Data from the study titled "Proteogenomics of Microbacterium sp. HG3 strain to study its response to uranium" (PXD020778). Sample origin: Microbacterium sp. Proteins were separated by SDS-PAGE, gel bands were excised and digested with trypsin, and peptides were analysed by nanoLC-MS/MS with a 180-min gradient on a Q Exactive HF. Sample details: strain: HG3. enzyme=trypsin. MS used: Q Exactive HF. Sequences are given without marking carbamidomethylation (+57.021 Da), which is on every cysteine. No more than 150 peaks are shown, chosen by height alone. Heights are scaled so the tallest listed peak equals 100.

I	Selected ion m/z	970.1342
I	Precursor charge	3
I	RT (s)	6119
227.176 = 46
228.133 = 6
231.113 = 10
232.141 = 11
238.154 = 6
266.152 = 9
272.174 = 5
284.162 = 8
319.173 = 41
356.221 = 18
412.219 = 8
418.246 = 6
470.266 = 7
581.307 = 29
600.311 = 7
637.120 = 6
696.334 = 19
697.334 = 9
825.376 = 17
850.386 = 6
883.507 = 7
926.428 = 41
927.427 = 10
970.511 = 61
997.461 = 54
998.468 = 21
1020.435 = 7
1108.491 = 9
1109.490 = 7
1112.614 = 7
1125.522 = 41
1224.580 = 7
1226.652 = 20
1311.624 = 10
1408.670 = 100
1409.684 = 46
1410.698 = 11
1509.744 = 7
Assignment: LIEYDDTTSIFTTPSVQATEDYVSGR
How sure: 99%
Formula: C127H194N30O48
Theoretical neutral mass: 2907.3662 Da
Mass error: +5.0 ppm
Intensity explained: 80%
Cleavages seen: 15 of 25
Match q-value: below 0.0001
Precursor neutral mass: 2907.381 Da
Assignments:
* 227.176 = b2
* 228.133 = int(VQ)
* 232.141 = y2
* 266.152 = int(PSV-18)
* 284.162 = int(PSV)
* 319.173 = y3
* 356.221 = b3
* 412.219 = int(PSVQ)
* 418.246 = y4
* 581.307 = y5
* 696.334 = y6
* 697.334 = y6 isotope
* 825.376 = y7
* 850.386 = b7
* 926.428 = y8
* 927.427 = y8 isotope
* 997.461 = y9
* 998.468 = y9 isotope
* 1108.491 = y10-17
* 1109.490 = y10-17 isotope
* 1125.522 = y10
* 1224.580 = y11
* 1311.624 = y12
* 1408.670 = y13
* 1409.684 = y13 isotope
* 1410.698 = y13 2nd isotope
Apparently also in the isolation window: TATPVPIPQGAPVAVTAINGATAIVRPVND (3+), giving b5 470.266, y5 600.311, y8 883.507, y11 1112.614, y12 1226.652